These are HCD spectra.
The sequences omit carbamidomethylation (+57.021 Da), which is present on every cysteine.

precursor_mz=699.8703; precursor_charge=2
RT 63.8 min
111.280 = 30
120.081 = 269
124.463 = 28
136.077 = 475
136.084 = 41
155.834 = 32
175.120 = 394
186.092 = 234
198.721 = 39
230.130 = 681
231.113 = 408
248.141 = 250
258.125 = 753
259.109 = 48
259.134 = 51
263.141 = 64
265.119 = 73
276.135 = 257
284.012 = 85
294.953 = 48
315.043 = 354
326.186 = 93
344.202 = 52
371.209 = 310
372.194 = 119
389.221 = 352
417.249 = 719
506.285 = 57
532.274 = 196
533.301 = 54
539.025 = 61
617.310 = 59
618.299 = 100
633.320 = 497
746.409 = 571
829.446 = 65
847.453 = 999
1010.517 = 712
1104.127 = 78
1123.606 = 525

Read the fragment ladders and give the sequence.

Precursor m/z = 699.8703, charge = 2+, neutral mass = 1397.726 Da.

y-ion ladder, read starting at the C-terminus, from H2O plus a proton (19.018):
y1 175.120: +156.102 = R
y3 417.249: +242.129 = a gap that fits E + L/I, or K + N (order open)
y4 532.274: +115.025 = D
y5 633.320: +101.046 = T
y6 746.409: +113.089 = L/I
y7 847.453: +101.044 = T
y8 1010.517: +163.064 = Y
y9 1123.606: +113.089 = L/I
Remainder from the last y ion to MH+: 275.13 = a gap that fits F + Q, or K + M(+15.99) (order open)

From the N-terminus, the b series, with one proton (1.007) as its origin:
b2 276.135: +275.128 = a gap that fits F + Q, or K + M(+15.99) (order open)
b3 389.221: +113.086 = L/I

So far the sequence reads [275.128]LYTLTD[242.129]R, with masses in place of the unread parts. L stands for leucine or isoleucine, which have the same mass.

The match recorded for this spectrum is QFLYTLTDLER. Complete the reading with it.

The gap of 275.128 is QF, calculated 275.127.
The gap of 242.129 is LE, calculated 242.127.
Its calculated mass is 1397.719 Da, and the precursor gives 1397.726.

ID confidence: very high
Fragment assignments:
120.081 imm(F)
136.077 imm(Y)
175.120 y1
248.141 a2
258.125 b2-H2O
259.109 b2-NH3
265.119 YT internal
276.135 b2
371.209 b3-H2O
372.194 b3-NH3
389.221 b3
417.249 y3
532.274 y4
633.320 y5
746.409 y6
829.446 y7-H2O
847.453 y7
1010.517 y8
1123.606 y9